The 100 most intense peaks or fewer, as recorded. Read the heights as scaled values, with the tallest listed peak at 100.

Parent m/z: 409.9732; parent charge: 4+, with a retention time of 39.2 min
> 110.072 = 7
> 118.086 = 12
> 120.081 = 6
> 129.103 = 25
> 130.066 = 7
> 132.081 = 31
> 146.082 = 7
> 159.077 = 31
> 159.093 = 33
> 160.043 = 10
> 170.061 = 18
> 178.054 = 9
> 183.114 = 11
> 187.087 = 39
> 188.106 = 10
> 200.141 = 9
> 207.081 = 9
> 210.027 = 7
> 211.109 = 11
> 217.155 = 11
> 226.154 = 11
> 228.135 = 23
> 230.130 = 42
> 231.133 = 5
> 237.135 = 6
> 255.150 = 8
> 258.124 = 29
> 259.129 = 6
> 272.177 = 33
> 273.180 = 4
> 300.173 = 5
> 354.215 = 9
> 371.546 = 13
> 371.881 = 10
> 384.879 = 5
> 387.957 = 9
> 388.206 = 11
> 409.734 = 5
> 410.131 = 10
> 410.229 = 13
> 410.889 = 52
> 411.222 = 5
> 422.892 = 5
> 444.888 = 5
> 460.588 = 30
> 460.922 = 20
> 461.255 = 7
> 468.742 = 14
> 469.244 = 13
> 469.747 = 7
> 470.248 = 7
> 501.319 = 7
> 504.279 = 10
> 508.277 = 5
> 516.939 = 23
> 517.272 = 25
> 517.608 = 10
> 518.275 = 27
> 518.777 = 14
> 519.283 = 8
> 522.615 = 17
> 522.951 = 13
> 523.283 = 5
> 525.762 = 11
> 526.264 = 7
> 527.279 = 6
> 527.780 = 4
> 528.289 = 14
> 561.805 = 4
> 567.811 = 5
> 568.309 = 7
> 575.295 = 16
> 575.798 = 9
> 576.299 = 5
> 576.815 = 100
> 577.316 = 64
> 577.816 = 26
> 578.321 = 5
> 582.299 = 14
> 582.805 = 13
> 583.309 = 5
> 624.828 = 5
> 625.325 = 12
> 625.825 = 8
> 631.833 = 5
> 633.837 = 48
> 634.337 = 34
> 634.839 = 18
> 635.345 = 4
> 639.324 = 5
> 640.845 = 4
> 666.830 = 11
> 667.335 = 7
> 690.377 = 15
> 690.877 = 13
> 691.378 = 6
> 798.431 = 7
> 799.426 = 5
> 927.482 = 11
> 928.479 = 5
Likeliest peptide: AWINPKEGC(+57.02)KVHVV
Estimated confidence: almost certain, 99%
Theoretical neutral mass: 1635.8555 Da
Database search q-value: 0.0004
Fragment annotation: 576.815 [y10++], 577.316 [y10++ isotope], 633.837 [y11++], 230.130 [a2], 634.337 [y11++ isotope], 272.177 [internal WI-CO], 159.093 [imm W], 460.588 [y12+++], 258.124 [b2], 577.816 [y10++ 2nd isotope], 228.135 [internal IN], 460.922 [y12+++ isotope], 634.839 [y11++ 2nd isotope], 522.615 [y13+++], 690.377 [y12++], 582.299 [b5], 528.289 [y9++], 522.951 [y13+++ isotope], 690.877 [y12++ isotope], 469.244 [internal NPKE], 625.325 [y11-NH3++], 118.086 [y1], 217.155 [y2], 927.482 [y8], 226.154 [internal PK], 200.141 [internal IN-CO], 354.215 [y3], 625.825 [y11-NH3++ isotope], 461.255 [y12+++ 2nd isotope], 470.248 [internal NPKE isotope], 798.431 [y7], 110.072 [imm H], 237.135 [internal VH], 691.378 [y12++ 2nd isotope], 259.129 [b2 isotope], 300.173 [internal WI], 523.283 [y13+++ 2nd isotope], 384.879 [y10+++], 231.133 [a2 isotope], 578.321 [y10++ 3rd isotope], 567.811 [y10-H2O++], 422.892 [y11+++], 928.479 [y8 isotope], 624.828 [y11-H2O++], 635.345 [y11++ 3rd isotope], 273.180 [internal WI-CO isotope]

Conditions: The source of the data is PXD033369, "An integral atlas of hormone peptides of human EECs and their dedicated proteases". Organism: Homo sapiens. Measurement was carried out with no protease digestion. What were the spectra measured on? Orbitrap Exploris 480.